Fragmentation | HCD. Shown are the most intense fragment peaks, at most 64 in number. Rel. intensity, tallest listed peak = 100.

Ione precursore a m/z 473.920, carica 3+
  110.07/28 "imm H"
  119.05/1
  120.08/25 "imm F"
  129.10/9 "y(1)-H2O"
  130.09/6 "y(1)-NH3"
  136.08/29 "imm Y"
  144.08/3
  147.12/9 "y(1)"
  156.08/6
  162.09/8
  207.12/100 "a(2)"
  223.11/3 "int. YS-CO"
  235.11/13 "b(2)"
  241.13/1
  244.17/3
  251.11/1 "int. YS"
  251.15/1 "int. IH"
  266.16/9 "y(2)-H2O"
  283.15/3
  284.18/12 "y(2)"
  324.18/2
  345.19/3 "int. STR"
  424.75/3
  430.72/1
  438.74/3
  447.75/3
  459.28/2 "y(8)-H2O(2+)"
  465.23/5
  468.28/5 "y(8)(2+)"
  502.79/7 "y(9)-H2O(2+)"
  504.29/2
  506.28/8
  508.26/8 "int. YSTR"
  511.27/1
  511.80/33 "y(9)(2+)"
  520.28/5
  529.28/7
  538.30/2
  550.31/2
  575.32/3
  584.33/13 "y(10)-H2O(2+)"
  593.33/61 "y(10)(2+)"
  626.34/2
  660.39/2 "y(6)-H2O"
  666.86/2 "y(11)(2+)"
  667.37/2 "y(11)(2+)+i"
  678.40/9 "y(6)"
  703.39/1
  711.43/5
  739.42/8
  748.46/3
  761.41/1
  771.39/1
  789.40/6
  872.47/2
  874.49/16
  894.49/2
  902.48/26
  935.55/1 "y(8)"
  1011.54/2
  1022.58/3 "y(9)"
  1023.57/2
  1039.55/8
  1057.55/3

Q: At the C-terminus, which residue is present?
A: Lysine, symbol K.

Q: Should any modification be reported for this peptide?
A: No, nothing to report.

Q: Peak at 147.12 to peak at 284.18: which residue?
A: The gap is 137.06, which matches histidine (H), residue mass 137.06.

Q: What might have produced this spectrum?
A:
  SFYSTRPPSIHK (99%)

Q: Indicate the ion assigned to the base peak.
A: Peak m/z 207.12 -> a(2): the first 2 residues (SF), charge 1+, minus CO.